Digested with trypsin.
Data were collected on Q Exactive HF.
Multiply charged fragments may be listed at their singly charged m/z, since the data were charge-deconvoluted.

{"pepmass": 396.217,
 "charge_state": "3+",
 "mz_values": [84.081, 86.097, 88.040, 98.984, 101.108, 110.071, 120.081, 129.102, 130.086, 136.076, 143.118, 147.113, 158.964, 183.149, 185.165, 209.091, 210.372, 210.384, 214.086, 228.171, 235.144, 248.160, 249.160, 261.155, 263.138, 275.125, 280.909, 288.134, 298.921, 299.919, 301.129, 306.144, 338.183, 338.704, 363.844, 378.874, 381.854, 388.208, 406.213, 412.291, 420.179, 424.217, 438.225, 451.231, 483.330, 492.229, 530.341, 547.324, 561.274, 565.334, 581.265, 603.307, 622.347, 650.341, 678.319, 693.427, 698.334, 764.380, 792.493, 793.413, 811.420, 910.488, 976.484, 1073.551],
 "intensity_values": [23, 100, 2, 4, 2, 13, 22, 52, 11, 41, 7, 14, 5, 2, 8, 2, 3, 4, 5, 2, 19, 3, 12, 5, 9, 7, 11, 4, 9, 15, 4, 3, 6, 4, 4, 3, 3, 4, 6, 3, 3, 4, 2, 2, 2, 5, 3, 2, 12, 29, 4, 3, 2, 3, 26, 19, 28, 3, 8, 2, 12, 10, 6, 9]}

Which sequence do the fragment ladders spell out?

A precursor at m/z 396.217 with charge 3+ means a neutral mass of 1185.629 Da.

y ladder as read from the C-terminus, with water plus a proton (19.018) as the base:
y1 147.113: +128.095 = K
y2 261.155: +114.042 = N
y3 424.217: +163.062 = Y
y4 561.274: +137.057 = H
y5 698.334: +137.060 = H
y6 811.420: +113.086 = L/I
y7 910.488: +99.068 = V
y8 1073.551: +163.063 = Y
Spacing between the final y ion and MH+: 113.09 = L/I

The matching sequence is IYVIHHYNK, which has a calculated mass of 1185.629 Da. Telling L from I takes more than these masses.

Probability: 0.99
Fragment assignments:
- 84.081: imm K-NH3
- 86.097: imm L/I
- 101.108: imm K
- 110.071: imm H
- 129.102: y1-H2O
- 130.086: y1-NH3
- 136.076: imm Y
- 147.113: y1
- 235.144: int YV-CO
- 249.160: a2
- 261.155: y2
- 263.138: int YV
- 275.125: int HH
- 301.129: int HY
- 388.208: int IHH
- 406.213: y6++
- 424.217: y3
- 561.274: y4
- 698.334: y5
- 811.420: y6
- 910.488: y7
- 1073.551: y8